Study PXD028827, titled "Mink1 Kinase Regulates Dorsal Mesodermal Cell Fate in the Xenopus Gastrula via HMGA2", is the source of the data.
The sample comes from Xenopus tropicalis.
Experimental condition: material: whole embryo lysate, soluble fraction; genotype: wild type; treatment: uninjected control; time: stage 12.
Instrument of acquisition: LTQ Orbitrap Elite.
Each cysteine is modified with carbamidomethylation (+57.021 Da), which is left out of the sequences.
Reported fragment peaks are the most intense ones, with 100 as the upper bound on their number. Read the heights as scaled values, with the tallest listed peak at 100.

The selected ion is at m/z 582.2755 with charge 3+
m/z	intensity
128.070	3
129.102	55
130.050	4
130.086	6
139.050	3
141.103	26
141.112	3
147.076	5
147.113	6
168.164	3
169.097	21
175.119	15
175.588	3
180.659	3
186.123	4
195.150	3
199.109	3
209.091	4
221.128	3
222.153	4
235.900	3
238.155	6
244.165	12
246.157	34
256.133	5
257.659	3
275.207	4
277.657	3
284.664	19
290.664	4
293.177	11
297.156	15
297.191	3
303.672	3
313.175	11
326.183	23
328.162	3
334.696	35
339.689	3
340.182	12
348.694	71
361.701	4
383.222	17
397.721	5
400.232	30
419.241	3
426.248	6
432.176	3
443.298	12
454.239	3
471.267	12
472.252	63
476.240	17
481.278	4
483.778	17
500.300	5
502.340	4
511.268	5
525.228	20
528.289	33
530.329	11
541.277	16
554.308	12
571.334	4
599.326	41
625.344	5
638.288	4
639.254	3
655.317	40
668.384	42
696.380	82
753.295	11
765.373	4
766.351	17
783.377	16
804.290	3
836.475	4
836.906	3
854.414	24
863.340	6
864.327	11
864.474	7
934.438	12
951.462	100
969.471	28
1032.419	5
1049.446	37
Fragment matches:
| m/z | ion |
|---|---|
| 175.119 | y1 |
| 246.157 | y2 |
| 472.252 | y4 |
| 639.254 | y5 |
| 753.295 | y6 |
| 1049.446 | y9 |
| 525.228 | y9++ |
| 400.232 | b3 |
| 528.289 | b4 |
| 625.344 | b5 |
| 313.175 | b5++ |
| 696.380 | b6 |
| 348.694 | b6++ |
| 864.474 | b8 |
| 454.239 | y4-H2O |
| 541.277 | y5-H3PO4 |
| 655.317 | y6-H3PO4 |
| 328.162 | y6-H3PO4++ |
| 783.377 | y7-H3PO4 |
| 863.340 | y7-H2O |
| 864.327 | y7-NH3 |
| 432.176 | y7-H2O++ |
| 854.414 | y8-H3PO4 |
| 951.462 | y9-H3PO4 |
| 1032.419 | y9-NH3 |
| 476.240 | y9-H3PO4++ |
| 511.268 | b4-NH3 |
| 256.133 | b4-NH3++ |
| 339.689 | b6-H2O++ |
| 340.182 | b6-NH3++ |
| 500.300 | a4 |
| 668.384 | a6 |
| 836.475 | a8 |
| 141.103 | int PA-CO |
| 169.097 | int PA |
| 297.156 | int QPA |
Proposed sequence: RKDQPAPAQNS[Phospho]PEAR, high, 99%
Modified residues: phosphorylation on S11
Calculated monoisotopic mass: 1743.8054 Da
Mass error: -0.4 ppm
Explained intensity: 63%
Precursor neutral mass: 1743.805 Da